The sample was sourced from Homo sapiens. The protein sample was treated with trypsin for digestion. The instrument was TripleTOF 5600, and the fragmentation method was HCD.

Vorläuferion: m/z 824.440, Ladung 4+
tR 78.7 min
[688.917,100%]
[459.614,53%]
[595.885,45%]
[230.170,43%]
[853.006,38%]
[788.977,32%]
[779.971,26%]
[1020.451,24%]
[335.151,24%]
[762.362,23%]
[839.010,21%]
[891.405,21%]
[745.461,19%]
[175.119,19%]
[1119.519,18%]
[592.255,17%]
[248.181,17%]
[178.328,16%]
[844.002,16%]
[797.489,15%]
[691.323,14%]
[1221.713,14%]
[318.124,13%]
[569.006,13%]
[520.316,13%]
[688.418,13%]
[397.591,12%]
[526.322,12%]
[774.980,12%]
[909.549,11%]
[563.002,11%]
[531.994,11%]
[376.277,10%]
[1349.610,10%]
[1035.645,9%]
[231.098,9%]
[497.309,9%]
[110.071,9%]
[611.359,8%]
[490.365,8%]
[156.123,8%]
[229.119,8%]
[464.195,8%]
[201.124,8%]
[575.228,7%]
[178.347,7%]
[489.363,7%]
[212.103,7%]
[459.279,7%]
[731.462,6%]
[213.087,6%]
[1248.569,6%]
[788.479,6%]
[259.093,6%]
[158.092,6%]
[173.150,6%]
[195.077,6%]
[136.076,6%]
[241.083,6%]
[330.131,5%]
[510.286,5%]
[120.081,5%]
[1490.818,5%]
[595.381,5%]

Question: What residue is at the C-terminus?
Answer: It is arginine (R).

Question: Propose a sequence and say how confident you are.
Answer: [TMT6plex]-K[TMT6plex]K[TMT6plex]MDADLSQLQTEVEEAVQEC[Carbamidomethyl]R (confidence 0.99)

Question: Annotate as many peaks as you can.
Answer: 688.92 -> b6++; 459.61 -> b6+++; 595.89 -> b4++; 230.17 -> cleaved tag; 853.01 -> b9++; 788.98 -> b8++; 779.97 -> b8-H2O++; 1020.45 -> y8; 335.15 -> y2; 762.36 -> y6; 891.41 -> y7; 745.46 -> b7++; 175.12 -> y1; 1119.52 -> y9; 592.26 -> y4; 844.00 -> b9-H2O++; 691.32 -> y5; 318.12 -> y2-NH3; 569.01 -> b9+++; 397.59 -> b4+++; 526.32 -> b8+++; 909.55 -> b10++; 1349.61 -> y11; 231.10 -> int. TE; 497.31 -> b7+++; 229.12 -> int. DL; 464.20 -> y3; 201.12 -> int. LS; 575.23 -> y4-NH3; 213.09 -> int. TE-H2O; 1248.57 -> y10; 259.09 -> int. EE; 158.09 -> y1-NH3; 241.08 -> int. EE-H2O; 330.13 -> int. EEA

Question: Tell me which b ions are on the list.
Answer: b4, b6, b7, b8, b9 and b10.

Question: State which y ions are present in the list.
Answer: y1, y2, y3, y4, y5, y6, y7, y8, y9, y10 and y11.